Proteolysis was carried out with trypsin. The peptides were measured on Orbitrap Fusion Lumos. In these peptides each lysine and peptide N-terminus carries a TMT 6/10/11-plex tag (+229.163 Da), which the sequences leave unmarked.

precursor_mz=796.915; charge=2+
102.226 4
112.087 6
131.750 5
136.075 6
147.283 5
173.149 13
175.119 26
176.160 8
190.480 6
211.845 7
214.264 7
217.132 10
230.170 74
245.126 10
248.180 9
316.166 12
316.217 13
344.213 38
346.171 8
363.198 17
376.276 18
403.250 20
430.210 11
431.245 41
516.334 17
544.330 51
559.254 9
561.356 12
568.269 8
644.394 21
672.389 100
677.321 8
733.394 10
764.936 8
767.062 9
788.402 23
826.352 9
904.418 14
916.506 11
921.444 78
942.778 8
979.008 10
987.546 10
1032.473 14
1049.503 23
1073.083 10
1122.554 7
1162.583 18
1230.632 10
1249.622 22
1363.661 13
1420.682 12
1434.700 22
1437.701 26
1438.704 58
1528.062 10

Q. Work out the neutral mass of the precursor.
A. 1591.815 Da; that is (m/z − 1.00728) times 2.

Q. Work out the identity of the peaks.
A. y1 (175.119); y3 (363.198); y6 (677.321); y8 (921.444); y9 (1049.503); y10 (1162.583); y11 (1249.622); b1 (344.213); b2 (431.245); b3 (544.330); b4 (672.389); b6 (916.506); b7 (987.546); b9 (1230.632); y2-NH3 (245.126); y3-NH3 (346.171); y8-NH3 (904.418); y9-NH3 (1032.473); a1 (316.217); a2 (403.250); a3 (516.334); a4 (644.394); precursor-NH3^2+ (788.402); int. PFA (316.166); int. PFAN (430.210); int. PFANE (559.254); immonium R-NH3 (112.087); cleaved tag (230.170)

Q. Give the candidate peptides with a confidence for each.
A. NSLQPFANETSR - 99%

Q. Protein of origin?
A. non-specific serine/threonine protein kinase (LATS1, A0A8C0N2B8), residues 83 to 94; number of other genes with the same peptide: 1.

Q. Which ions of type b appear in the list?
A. b1, b2, b3, b4, b6, b7 and b9.

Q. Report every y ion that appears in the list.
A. y1, y3, y6, y8, y9, y10 and y11.

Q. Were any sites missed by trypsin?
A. None present.